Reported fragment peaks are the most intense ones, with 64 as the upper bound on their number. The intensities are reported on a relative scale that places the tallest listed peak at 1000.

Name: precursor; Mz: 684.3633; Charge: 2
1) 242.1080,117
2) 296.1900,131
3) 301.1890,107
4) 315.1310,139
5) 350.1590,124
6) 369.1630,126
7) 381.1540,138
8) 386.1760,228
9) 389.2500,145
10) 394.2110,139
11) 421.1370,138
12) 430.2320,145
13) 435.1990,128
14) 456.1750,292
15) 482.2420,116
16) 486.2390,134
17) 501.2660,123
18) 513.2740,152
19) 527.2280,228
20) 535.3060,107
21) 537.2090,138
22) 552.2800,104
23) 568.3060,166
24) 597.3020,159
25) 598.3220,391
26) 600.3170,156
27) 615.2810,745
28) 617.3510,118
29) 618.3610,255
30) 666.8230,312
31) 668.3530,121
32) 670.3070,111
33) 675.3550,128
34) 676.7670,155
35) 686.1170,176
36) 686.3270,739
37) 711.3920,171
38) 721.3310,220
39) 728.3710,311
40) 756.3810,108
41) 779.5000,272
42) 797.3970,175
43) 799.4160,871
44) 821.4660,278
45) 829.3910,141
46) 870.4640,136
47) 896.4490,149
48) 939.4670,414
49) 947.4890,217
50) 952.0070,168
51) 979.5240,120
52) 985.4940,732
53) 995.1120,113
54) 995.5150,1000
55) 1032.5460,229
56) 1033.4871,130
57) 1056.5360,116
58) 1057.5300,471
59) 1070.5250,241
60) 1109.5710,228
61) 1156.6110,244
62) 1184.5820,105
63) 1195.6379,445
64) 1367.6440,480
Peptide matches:
  TASLGASYEVLTR - 99%
Calculated mass: 1366.7092 Da
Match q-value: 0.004
Precursor neutral mass: 1366.712 Da
Termini: one end was not made by the enzyme
Fragment annotation: y3 = 389.2500, y5 = 617.3510, y9 = 995.5150, y11 = 1195.6379, y11 2+ = 598.3220, b5 = 430.2320, b6 = 501.2660, precursor-H2O 2+ = 675.3550

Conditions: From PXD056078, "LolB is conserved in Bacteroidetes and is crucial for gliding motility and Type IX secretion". Species of origin: Flavobacterium johnsoniae. The digesting enzyme was trypsin. Spectrometer: timsTOF Pro.